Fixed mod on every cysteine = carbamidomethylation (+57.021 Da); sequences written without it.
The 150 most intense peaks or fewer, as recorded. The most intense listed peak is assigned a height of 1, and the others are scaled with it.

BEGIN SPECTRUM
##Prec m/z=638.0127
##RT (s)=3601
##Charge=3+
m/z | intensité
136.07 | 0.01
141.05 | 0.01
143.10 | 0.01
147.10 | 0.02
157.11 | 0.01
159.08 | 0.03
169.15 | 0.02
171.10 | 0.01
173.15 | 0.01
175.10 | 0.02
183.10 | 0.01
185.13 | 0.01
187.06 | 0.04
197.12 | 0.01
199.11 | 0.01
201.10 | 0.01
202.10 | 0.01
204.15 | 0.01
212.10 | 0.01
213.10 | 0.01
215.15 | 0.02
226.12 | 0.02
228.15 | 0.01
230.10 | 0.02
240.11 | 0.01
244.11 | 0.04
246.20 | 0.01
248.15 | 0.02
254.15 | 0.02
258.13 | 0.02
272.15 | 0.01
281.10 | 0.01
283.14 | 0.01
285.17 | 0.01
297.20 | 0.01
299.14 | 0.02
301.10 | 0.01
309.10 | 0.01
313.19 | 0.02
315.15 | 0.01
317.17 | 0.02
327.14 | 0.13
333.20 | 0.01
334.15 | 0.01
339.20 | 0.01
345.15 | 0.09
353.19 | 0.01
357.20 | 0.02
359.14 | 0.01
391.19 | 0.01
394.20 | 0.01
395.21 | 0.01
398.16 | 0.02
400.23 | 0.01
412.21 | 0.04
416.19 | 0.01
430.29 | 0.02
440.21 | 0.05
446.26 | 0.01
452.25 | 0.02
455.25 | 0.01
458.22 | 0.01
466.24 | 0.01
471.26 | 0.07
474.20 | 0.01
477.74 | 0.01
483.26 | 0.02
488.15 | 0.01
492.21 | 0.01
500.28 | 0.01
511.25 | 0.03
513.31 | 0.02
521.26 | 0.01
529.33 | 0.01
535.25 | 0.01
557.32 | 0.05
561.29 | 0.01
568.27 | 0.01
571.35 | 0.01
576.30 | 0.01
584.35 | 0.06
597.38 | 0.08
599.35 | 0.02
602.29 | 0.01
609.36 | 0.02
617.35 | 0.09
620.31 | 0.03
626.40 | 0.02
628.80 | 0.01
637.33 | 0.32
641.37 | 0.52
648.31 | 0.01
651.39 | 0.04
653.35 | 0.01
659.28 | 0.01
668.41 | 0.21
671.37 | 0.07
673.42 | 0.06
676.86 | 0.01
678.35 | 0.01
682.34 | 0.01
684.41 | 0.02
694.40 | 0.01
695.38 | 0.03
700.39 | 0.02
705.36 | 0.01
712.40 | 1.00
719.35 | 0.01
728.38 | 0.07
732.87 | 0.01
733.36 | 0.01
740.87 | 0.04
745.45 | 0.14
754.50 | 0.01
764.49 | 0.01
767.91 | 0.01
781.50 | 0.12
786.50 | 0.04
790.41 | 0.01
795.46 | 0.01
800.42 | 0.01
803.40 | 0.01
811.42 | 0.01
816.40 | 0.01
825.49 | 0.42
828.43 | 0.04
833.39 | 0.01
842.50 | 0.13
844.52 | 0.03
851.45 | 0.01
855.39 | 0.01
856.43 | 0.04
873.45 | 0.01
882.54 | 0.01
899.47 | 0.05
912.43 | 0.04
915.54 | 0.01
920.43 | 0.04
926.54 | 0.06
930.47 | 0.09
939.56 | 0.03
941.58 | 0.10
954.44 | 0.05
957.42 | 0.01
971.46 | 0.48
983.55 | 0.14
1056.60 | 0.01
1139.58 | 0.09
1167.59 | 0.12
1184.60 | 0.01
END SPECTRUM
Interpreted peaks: {"197.12": "b4-17^2", "313.19": "b3", "557.32": "b5", "599.35": "y6-18", "617.35": "y6", "653.35": "b6-18", "671.37": "b6", "676.86": "b13^2", "678.35": "y13^2", "700.39": "a7", "728.38": "b7", "740.87": "b14^2", "745.45": "y7", "790.41": "b15^2", "800.42": "y15^2", "844.52": "y8", "856.43": "b8", "941.58": "y9", "954.44": "b9-17", "971.46": "b9", "1056.60": "y10", "1139.58": "a11", "1167.59": "b11"}
Best match: GRVPFNGQDPVKGQVSVK
How sure: 99%
Runners-up: n/a
Molecular formula: C84H138N26O25; Calculated mass: 1911.0326 Da; Mass error: -8.6 ppm; Bond coverage: 12 of 17; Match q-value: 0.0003; Protein match: Elafin (PI3, P19957); Residues: 37-54; Measured neutral mass: 1911.016 Da; Stretches of unproven order: G1-V3, P4-F5, S16-K18

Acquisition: Taxon: Homo sapiens. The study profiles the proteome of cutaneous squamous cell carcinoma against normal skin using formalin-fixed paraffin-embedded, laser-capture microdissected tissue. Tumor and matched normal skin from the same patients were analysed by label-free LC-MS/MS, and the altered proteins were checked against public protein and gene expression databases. Experimental condition: material: skin tissue, formalin-fixed paraffin-embedded, laser-capture microdissected; clinical group: cutaneous squamous cell carcinoma tumor. The proteins underwent trypsin digestion. The instrument used was LTQ Orbitrap.